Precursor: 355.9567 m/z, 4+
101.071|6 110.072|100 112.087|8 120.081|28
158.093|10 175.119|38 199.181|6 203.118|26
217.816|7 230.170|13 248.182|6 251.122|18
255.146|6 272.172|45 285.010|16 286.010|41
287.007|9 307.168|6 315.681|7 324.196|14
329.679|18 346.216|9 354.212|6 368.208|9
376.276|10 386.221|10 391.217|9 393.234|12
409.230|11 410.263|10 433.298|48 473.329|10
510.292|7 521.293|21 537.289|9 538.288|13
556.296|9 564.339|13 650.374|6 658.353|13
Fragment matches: y1 +R at 175.119; y2 +P at 272.172; y3 +H at 409.230; y4 +Q at 537.289; y5 +L at 650.374; b1 +[TMT6plex]-Y at 393.234; b2 +Q at 521.293; b3 +H at 658.353; b3^2 at 329.679; b4^2 +L at 386.221; y1-NH3 at 158.093; y2-NH3 at 255.146; y3-H2O at 391.217; Imm-Q at 101.071; Imm-H at 110.072; Imm-R-NH3 at 112.087; intact tag at 230.170
Putative peptide: [TMT6plex]-YQHLLQHPR
Certainty: very strong, 99%
Molecular formula: C62[13C]4H102N19[15N]O15; Mass error: +2.7 ppm; Share of listed intensity explained: 51%; Neutral mass: 1419.798 Da; Order not shown by the fragments: none

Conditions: The origin of the sample is Rattus norvegicus. Sample details: material: adenohypophysis; multiplexed conditions: negative control and GnRH (gonadorelin) treated. The enzyme used for digestion was trypsin. The peptide ions were fragmented by HCD; the mass spectrometer was Q Exactive HF.